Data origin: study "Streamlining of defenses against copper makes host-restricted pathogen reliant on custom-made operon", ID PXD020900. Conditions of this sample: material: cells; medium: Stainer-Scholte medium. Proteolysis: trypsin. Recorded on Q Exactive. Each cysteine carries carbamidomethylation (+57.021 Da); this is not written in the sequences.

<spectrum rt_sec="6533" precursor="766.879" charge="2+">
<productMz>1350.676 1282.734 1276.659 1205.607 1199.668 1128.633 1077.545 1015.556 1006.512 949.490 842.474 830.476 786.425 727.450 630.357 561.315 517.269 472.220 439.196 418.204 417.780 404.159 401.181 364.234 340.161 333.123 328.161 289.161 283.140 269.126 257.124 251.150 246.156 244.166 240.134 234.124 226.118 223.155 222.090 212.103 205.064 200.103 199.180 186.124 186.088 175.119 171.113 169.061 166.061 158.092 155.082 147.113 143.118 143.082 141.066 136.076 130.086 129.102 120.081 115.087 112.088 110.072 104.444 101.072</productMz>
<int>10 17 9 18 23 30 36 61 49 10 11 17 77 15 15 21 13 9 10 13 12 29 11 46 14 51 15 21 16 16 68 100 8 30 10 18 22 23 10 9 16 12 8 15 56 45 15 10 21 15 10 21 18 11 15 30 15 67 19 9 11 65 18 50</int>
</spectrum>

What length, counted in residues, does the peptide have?
The peptide has 15 residues.

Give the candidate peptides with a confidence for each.
ANAAQAGYPQPAFAR 90%

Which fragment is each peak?
101.072 [imm Q], 112.088 [imm R-NH3], 120.081 [imm F], 136.076 [imm Y], 158.092 [a2], 169.061 [b2-NH3], 175.119 [y1], 186.088 [b2], 246.156 [y2], 257.124 [b3], 328.161 [b4], 439.196 [b5-NH3], 561.315 [y5], 786.425 [y7], 949.490 [y8], 1006.512 [y9], 1077.545 [y10], 1205.607 [y11]

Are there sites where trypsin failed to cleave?
No, none.

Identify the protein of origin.
Lipid A biosynthesis lauroyl acyltransferase (L490_5050, A0ABR4RGJ0), residues 41 to 55.

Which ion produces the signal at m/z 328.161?
The ion at m/z 328.161 is b4, corresponding to the first 4 residues (ANAA), charge 1+.